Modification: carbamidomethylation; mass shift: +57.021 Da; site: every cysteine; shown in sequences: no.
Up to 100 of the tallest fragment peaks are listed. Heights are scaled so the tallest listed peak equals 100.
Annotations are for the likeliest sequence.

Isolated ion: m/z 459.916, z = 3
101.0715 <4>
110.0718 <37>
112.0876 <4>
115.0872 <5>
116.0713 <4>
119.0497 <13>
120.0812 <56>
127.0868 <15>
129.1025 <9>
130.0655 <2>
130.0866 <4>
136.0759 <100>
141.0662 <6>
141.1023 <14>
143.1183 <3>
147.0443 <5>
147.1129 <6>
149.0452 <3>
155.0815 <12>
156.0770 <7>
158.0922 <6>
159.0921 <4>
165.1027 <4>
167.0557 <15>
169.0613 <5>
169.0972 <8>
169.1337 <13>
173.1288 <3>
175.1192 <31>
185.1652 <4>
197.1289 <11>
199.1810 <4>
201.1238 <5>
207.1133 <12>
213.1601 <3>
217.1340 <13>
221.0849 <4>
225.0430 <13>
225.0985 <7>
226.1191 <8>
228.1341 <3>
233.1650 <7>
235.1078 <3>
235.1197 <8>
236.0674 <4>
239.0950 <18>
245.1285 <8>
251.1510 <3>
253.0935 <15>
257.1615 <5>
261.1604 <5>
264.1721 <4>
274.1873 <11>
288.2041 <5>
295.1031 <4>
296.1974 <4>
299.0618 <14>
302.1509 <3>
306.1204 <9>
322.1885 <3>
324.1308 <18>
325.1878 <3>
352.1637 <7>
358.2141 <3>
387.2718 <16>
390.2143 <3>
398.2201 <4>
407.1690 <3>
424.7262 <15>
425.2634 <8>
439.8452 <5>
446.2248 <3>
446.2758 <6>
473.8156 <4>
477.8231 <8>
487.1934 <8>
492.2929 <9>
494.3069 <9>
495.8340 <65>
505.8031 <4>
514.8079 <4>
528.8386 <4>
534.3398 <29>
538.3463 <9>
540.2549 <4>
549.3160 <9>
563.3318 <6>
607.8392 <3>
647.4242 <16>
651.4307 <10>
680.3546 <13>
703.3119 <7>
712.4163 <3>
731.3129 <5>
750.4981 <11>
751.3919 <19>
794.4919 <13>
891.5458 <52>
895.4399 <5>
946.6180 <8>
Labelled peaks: 110.0718 [imm(H)]; 112.0876 [imm(R-NH3)]; 120.0812 [imm(F)]; 136.0759 [imm(Y)]; 158.0922 [y1-NH3]; 175.1192 [y1]; 207.1133 [a2]; 235.1078 [b2]; 257.1615 [y2-NH3]; 274.1873 [y2]; 324.1308 [int ADH]; 358.2141 [int PFI]; 387.2718 [y3]; 446.2758 [y7²⁺]; 487.1934 [b4]; 514.8079 [y8²⁺]; 534.3398 [y4]; 607.8392 [y10²⁺]; 647.4242 [y5]; 731.3129 [b6]; 794.4919 [y6]; 891.5458 [y7]
Best match: YADHPFIFLVR
Confidence in the match: 0.99
Modified residues: none
Calculated monoisotopic mass: 1376.7241 Da
Bonds covered: 10 of 10
Source protein: Serpin H1 (SERPINH1, P50454)
Organism: Homo sapiens
Observed mass: 1376.726 Da
Residues whose order the peaks leave open: none

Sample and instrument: Organism(s): Homo sapiens. Sample details: material: bladder tissue; method: LC-MS/MS, Q Exactive HF. Ion dissociation was performed by HCD.